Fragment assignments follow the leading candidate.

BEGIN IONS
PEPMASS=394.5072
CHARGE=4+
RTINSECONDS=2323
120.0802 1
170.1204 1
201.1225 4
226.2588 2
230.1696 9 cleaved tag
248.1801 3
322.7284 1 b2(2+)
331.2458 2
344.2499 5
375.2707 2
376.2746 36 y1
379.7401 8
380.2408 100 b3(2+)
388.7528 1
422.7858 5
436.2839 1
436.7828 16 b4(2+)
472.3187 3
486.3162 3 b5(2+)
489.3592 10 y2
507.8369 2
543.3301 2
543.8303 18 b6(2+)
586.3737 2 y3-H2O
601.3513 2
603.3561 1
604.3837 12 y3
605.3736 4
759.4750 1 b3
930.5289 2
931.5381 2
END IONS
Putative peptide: [+229.1629]-K[+229.1629]GDIVDIK[+229.1629]
Posterior probability: 0.99
Alternatives: none
Modified residues: a TMT 6/10/11-plex tag on the N-terminus, a TMT 6/10/11-plex tag on K1 and a TMT 6/10/11-plex tag on K8; Cleavages seen: 6 of 7; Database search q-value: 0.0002; Organism: Homo sapiens; Residues the ladder does not order: K1-G2

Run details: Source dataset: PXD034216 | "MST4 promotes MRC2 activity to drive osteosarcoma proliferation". Organism of origin: Homo sapiens. Experimental condition: strain: SaOS-2; material: osteosarcoma cells; tmt mix: MST4 overexpression and empty vector control, three replicates each. The protease used was trypsin. Note that the data were acquired on Orbitrap Fusion with HCD fragmentation.